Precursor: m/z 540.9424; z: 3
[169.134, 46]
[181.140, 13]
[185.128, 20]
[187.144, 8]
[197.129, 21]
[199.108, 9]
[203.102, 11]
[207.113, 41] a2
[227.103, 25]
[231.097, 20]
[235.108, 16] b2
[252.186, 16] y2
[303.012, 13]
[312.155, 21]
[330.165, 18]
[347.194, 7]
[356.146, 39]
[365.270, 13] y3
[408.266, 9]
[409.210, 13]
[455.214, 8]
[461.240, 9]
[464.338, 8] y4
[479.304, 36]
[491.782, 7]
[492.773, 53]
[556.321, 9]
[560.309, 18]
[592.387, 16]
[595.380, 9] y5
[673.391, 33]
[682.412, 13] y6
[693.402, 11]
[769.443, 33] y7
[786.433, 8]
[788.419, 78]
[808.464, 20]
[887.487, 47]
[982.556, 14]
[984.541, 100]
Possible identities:
1. SFYPEEVSSMVLTK(+4), 0.98
Monoisotopic mass: 1619.8055 Da; Explained intensity: 16%; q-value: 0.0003; Taxon: Homo sapiens; Observed mass: 1619.805 Da; Order not fixed by the main ion series: S1-F2, Y3-V7, T13-K14

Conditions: The biological material was derived from Homo sapiens. The study asks how cells tolerate RNA damage caused by the chemotherapeutic nucleoside analogue azacytidine, and identifies RNF25 as a resistance factor and GCN1/GCN2 as mediators of the integrated stress response. Triple-SILAC-labelled HAP1 cells of different genotypes (control AAVS, RNF25, GCN1 or GCN2 knockout) were treated with cytidine or azacytidine for 4 hours. Labels were pooled, and ubiquitylome (diGly) and phosphoproteome enrichments were analysed. Sample details: strain: HAP1; material: cells; dose: 5 µM; time: 4 hours; extract: diGly (ubiquitin remnant) peptide enrichment. Proteins were digested with trypsin. The mass spectrometer used was Q Exactive Plus, with HCD as the fragmentation method.